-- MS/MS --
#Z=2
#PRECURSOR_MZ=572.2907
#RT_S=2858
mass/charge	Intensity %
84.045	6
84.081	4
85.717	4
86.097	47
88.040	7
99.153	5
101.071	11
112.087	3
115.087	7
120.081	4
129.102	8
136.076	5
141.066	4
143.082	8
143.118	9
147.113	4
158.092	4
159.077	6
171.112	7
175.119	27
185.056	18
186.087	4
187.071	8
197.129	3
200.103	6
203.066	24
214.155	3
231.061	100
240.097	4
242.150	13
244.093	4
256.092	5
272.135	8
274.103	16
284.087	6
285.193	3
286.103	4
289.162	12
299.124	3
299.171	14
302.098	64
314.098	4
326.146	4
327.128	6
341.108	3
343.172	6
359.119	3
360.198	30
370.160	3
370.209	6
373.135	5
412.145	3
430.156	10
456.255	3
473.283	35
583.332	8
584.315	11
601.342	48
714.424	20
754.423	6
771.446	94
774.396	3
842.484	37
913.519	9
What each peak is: b2 (231.06) | y7 (771.45) | b3 (302.10) | y5 (601.34) | imm L/I (86.10) | y8 (842.48) | y4 (473.28) | y3 (360.20) | y1 (175.12) | a2 (203.07) | y6 (714.42) | a3 (274.10) | GLQ internal (299.17) | LQ internal (242.15) | y2 (289.16) | imm Q (101.07) | y5-NH3 (584.32) | b5 (430.16) | GL-CO internal (143.12) | y9 (913.52) | AA internal (143.08) | DA internal (187.07) | y2-NH3 (272.14) | GL internal (171.11) | a1 (88.04) | AA-CO internal (115.09) | AGLQ internal (370.21) | y7-NH3 (754.42) | b3-H2O (284.09) | imm Q-NH3 (84.05) | AAG internal (200.10) | y3-NH3 (343.17) | DA-CO internal (159.08) | b4 (373.14) | y1-NH3 (158.09) | AN internal (186.09) | imm R-NH3 (112.09) | b5-H2O (412.15) | LQ-CO internal (214.16) | y4-NH3 (456.26)
First choice: DDAAGLQIANR 99%
Calculated monoisotopic mass: 1142.5680 Da
Error: -1.0 ppm
Explained intensity: 86%
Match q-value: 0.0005
Measured neutral mass: 1142.567 Da
Stretches of unproven order: none

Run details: Proteins were subjected to digestion with trypsin. Which fragmentation method? HCD.